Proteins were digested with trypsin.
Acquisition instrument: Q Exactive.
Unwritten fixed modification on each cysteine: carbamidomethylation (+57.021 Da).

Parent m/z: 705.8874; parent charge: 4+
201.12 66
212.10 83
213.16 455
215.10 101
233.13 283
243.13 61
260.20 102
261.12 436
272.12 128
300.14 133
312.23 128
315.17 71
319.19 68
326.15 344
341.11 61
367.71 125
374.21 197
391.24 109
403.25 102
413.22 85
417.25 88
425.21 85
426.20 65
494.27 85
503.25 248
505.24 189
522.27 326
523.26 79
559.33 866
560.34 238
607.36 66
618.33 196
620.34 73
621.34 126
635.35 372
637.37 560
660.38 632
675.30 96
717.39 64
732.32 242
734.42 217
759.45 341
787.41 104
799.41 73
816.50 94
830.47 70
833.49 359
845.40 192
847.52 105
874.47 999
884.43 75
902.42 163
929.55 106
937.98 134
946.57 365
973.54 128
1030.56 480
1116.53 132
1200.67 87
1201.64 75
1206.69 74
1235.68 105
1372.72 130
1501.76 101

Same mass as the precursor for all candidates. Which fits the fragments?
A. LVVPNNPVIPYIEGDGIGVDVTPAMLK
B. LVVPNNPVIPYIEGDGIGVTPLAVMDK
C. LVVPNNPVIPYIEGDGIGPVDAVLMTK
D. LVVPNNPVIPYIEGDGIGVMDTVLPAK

Option: A; peptide: LVVPNNPVIPYIEGDGIGVDVTPAMLK.

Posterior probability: 99%
Peak identities:
201.12 int(VT)
212.10 int(PN)
213.16 b2+
215.10 int(VD)
233.13 int(PY-CO)
243.13 int(IE)
260.20 y2+
261.12 int(PY)
272.12 int(GVD)
300.14 int(PAM)
312.23 b3+
326.15 int(PNN)
374.21 y3-NH3+
391.24 y3+
413.22 int(PAML)
425.21 int(VPNN)
503.25 int(PYIE)
522.27 int(PNNPV)
523.26 int(PNNPV) iso1
559.33 y5+
560.34 y5+ iso1
620.34 b6-NH3+
635.35 int(PNNPVI)
637.37 b6+
660.38 y6+
675.30 int(PYIEGD)
717.39 b7-NH3+
734.42 b7+
759.45 y7+
799.41 y16-NH3++
833.49 b8+
874.47 y8+
929.55 b9-NH3+
937.98 y18++
946.57 b9+
973.54 y9+
1030.56 y10+
1200.67 y12+
1206.69 b11+
1372.72 y14+
1501.76 y15+